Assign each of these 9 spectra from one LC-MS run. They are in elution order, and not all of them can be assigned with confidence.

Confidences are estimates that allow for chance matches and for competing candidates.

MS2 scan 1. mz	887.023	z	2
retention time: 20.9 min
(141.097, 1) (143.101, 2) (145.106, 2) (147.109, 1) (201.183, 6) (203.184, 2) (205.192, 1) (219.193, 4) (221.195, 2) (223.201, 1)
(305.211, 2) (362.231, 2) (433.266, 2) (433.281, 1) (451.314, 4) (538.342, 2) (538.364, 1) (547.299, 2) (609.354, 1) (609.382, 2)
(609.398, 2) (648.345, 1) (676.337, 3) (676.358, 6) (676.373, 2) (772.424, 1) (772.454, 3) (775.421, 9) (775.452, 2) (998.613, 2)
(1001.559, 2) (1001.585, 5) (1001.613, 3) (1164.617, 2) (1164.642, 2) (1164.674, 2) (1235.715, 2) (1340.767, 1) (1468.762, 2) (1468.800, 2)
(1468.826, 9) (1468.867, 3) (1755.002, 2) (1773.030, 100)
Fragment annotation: {"y_1": 451.314, "y_2": 538.342, "y_3": 609.382, "y_4": 772.454, "y_6": 998.613, "y_9": 1340.767, "b_1": 362.231, "b_2": 433.266, "b_3": 547.299, "b_4": 676.358, "b_5": 775.421, "b_7": 1001.585, "b_8": 1164.642, "b_9": 1235.715, "precursor": 1773.030, "tag ion": 305.211}
First choice: [+304.2054]-GANEVLLYASK[+304.2054] - 99%

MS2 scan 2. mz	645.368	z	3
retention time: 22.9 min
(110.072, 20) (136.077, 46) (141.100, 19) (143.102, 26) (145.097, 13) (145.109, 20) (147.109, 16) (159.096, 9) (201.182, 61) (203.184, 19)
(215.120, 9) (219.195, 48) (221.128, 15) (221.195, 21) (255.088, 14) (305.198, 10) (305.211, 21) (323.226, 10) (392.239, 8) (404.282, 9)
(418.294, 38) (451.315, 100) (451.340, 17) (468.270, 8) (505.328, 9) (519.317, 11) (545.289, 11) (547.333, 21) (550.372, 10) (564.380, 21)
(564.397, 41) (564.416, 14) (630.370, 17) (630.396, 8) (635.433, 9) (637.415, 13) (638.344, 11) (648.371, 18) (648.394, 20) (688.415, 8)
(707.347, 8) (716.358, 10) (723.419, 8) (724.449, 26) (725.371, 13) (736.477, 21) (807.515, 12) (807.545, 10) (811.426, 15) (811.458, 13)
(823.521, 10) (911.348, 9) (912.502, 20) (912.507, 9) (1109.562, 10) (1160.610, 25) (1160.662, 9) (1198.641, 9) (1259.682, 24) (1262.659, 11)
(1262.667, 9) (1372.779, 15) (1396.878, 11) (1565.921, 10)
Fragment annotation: {"y_1": 451.315, "y_2": 564.397, "y_3": 635.433, "y_4": 736.477, "y_5": 807.515, "b_1": 418.294, "b_2": 547.333, "b_3": 648.394, "b_4": 811.458, "b_5": 912.502, "b_8": 1198.641, "b_3-H2O": 630.370, "b_7-H2O": 1109.562, "immonium Y": 136.077, "tag ion": 305.211}
First choice: [+304.2054]-IETYTSQATALK[+304.2054] - 99%

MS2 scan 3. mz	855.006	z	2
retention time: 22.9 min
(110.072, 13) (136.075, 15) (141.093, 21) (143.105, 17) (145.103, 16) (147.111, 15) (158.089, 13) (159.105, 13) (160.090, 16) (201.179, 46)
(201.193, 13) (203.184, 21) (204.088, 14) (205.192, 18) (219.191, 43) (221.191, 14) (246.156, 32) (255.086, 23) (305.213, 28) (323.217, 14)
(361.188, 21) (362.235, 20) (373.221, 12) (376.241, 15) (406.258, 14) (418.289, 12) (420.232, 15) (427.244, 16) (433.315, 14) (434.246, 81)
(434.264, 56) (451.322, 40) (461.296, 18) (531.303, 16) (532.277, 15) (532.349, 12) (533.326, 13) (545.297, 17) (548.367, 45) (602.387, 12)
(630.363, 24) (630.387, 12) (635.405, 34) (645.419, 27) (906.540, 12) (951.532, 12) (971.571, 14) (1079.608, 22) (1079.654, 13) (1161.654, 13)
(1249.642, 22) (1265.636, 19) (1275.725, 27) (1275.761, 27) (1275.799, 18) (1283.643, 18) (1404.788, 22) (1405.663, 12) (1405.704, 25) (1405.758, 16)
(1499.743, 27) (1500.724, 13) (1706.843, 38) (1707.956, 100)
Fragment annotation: {"y_1": 451.322, "y_2": 548.367, "y_3": 635.405, "y_7": 1079.654, "y_9": 1275.761, "b_1": 434.264, "b_2": 531.303, "b_3": 630.387, "b_8": 1161.654, "a_1": 406.258, "a_3": 602.387, "tag ion": 305.213}
First choice: [+304.2054]-EPVPFSLSPK[+304.2054] - 99%

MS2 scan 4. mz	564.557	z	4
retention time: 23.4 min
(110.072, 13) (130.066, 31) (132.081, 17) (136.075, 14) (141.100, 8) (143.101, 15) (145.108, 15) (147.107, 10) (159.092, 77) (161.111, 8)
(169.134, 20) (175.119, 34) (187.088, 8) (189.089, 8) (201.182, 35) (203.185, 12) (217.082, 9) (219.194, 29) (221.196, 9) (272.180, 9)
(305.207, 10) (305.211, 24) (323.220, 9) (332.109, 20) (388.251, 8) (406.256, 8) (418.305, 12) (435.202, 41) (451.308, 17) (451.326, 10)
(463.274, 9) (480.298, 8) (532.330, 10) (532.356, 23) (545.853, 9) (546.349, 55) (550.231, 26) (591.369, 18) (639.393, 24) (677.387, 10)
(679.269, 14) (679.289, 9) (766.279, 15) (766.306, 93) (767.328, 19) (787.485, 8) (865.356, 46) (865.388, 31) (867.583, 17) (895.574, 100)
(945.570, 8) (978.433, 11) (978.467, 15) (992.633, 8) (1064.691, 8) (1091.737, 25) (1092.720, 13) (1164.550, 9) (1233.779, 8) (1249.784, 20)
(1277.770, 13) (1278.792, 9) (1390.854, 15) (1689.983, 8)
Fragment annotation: {"y_1": 175.119, "y_3": 435.202, "y_4": 550.231, "y_5": 679.269, "y_6": 766.306, "y_7": 865.388, "y_8": 978.467, "y_9": 1164.550, "b_1": 406.256, "b_2": 463.274, "b_3": 895.574, "b_4": 992.633, "b_5 2+": 546.349, "b_6": 1277.770, "b_6 2+": 639.393, "b_7": 1390.854, "a_3": 867.583, "a_6": 1249.784, "internal SE": 217.082, "internal SED": 332.109, "immonium W": 159.092, "tag ion": 305.211}
First choice: [+304.2054]-TGK[+304.2054]PVWLVSEDMER - 99%

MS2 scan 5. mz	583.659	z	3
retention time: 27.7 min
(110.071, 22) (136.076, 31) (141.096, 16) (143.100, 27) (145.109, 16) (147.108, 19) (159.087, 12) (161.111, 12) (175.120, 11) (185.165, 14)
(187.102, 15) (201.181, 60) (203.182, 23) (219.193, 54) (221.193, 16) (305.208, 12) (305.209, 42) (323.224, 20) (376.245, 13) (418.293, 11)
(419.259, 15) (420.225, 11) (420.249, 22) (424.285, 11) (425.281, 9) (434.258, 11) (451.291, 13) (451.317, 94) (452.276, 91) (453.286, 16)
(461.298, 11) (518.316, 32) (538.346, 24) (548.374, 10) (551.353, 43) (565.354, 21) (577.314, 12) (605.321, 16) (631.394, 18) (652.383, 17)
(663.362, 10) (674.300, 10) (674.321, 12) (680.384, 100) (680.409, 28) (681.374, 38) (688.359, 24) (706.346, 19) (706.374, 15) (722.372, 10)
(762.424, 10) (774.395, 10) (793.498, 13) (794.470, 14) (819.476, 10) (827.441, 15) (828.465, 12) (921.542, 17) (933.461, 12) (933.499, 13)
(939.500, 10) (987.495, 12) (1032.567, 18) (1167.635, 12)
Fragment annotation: {"y_1": 175.120, "y_6": 674.321, "y_9": 987.495, "b_2": 419.259}
First choice: [+304.2054]-GGVIMDVVNADQAR - 60%

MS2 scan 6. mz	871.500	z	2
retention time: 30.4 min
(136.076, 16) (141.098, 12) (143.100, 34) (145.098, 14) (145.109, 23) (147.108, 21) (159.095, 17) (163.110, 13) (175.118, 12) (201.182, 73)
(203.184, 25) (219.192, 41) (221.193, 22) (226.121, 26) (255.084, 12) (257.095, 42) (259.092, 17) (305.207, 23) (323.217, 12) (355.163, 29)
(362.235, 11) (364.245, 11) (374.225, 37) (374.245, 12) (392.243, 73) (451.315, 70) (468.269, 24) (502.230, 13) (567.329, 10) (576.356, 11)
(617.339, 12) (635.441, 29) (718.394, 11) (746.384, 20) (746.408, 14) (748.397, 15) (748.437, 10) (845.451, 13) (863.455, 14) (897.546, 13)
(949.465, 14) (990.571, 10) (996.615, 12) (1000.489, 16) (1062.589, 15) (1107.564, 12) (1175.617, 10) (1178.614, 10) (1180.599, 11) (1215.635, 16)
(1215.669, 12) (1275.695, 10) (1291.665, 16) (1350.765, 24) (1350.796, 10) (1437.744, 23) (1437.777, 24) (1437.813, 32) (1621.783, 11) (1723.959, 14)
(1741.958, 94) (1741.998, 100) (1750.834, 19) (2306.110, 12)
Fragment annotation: {"y_1": 451.315, "y_3": 635.441, "y_5": 897.546, "y_6": 996.615, "y_9": 1350.765, "b_1": 392.243, "b_4": 746.408, "b_5": 845.451, "b_7": 1107.564, "b_8": 1178.614, "b_9": 1291.665, "a_1": 364.245, "precursor": 1741.998, "internal PQE": 355.163}
First choice: [+304.2054]-SPQEVFDALK[+304.2054] - 99%

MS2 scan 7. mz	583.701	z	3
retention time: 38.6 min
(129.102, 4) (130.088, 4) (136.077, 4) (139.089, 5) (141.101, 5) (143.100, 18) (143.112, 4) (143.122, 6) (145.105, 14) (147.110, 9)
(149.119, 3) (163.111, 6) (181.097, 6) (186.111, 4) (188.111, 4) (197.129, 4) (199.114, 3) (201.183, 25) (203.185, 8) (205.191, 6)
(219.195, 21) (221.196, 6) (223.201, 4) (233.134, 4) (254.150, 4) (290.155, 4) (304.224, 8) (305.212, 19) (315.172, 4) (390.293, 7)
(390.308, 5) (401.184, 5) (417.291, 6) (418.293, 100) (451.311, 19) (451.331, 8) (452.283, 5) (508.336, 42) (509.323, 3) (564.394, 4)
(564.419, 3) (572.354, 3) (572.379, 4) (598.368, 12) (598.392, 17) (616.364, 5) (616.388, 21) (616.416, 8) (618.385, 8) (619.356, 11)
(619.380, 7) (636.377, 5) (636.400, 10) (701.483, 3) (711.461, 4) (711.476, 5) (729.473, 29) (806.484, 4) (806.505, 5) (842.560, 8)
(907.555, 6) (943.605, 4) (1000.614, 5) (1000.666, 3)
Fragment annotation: {"y_1": 451.311, "y_2": 508.336, "y_3": 636.400, "y_5": 806.505, "y_6": 907.555, "b_1": 418.293, "b_3": 616.388, "b_4": 729.473, "b_5": 842.560, "b_6": 943.605, "b_7": 1000.614, "y_3-H2O": 618.385, "y_3-NH3": 619.380, "b_3-H2O": 598.392, "b_4-H2O": 711.476, "a_1": 390.308, "a_4": 701.483, "tag ion": 305.212}
First choice: [+304.2054]-LPTLLTGLQGK[+304.2054] - 99%

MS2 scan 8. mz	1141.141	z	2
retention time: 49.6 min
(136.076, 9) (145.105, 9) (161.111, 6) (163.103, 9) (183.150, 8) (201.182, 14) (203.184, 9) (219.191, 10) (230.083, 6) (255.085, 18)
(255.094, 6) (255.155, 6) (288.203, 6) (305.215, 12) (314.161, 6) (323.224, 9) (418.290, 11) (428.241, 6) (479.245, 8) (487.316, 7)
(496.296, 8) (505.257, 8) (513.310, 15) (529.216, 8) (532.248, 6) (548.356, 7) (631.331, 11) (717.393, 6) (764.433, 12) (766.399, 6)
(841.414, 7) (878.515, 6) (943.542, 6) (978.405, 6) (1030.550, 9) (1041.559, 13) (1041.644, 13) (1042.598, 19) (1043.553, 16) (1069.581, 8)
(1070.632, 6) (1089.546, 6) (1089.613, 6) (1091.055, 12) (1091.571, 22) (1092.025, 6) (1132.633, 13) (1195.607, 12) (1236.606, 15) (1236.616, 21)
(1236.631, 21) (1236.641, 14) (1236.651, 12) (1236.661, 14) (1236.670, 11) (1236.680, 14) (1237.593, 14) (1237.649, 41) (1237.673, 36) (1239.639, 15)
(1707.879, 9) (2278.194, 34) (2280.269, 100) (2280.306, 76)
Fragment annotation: {"y_4": 513.310, "y_9": 1030.550, "b_5": 764.433, "y_4-NH3": 496.296, "b_2-H2O": 487.316, "precursor-NH3 2+": 1132.633, "tag ion": 305.215}
First choice: [+304.2054]-TVTSAINLFSSTELPLQR - 60%

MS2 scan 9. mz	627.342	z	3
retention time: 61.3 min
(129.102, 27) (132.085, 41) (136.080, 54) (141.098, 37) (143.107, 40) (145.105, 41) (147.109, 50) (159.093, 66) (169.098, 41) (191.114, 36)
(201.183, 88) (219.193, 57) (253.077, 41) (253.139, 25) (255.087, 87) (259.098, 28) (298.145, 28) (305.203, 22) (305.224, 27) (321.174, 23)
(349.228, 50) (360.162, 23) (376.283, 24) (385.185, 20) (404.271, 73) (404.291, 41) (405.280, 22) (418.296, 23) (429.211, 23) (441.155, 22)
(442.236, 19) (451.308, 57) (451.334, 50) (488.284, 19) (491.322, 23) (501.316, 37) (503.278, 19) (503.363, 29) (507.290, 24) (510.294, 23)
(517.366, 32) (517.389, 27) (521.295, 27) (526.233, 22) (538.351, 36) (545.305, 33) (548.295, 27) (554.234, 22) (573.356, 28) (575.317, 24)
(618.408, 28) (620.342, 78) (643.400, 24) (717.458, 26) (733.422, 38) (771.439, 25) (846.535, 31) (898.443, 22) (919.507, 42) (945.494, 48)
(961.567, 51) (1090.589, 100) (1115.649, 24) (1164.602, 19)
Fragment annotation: {"y_5": 620.342, "y_6": 733.422, "y_7": 919.507, "b_1": 404.271, "b_2": 517.366, "b_3": 618.408, "b_5": 846.535, "b_6": 961.567, "a_1": 376.283, "immonium W": 159.093}
First choice: [+304.2054]-VITVEDWLVQFAR - 98%

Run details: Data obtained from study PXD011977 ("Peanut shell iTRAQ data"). Derived from Arachis hypogaea. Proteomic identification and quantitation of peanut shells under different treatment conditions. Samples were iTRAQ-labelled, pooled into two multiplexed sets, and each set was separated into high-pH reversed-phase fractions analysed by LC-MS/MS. Conditions of this sample: run type: fraction series; material: shell; extract: high-pH reversed-phase peptide fraction; itraq channels: mixed treatment conditions. Digestion was done with trypsin. Acquisition instrument: TripleTOF 5600.